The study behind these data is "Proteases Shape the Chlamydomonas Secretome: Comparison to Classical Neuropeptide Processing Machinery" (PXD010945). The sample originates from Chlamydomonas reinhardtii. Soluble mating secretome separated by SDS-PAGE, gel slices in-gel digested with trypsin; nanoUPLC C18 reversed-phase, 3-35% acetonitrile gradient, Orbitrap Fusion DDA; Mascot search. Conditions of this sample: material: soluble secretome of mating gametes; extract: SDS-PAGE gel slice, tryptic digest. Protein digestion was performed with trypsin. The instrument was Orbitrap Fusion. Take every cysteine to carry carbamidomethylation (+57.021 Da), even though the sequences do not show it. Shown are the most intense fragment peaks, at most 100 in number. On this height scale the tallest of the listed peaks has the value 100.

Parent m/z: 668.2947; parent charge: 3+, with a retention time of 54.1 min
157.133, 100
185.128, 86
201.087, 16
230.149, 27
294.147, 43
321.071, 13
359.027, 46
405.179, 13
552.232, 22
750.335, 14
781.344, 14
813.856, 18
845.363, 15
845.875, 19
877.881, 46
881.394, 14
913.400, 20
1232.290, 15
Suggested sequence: LAEQAERYDEM[Oxidation]VEEM[Oxidation]K
Assignment confidence: highly likely
Modifications: oxidation on M11 and oxidation on M15
Mass error: -1.8 ppm
Intensity explained: 62%
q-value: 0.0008
Protein match: 14-3-3-like protein (P52908)
Position in protein: 14-29
Organism: Chlamydomonas reinhardtii
Order not shown by the fragments: L1-A2, A5-V12, M15-K16
Identified fragments:
157.133	a2
185.128	b2
201.087	internal-AE
230.149	y2-CH4SO
294.147	y2
405.179	y3-H2O
552.232	y4
781.344	y12^2
845.363	y13^2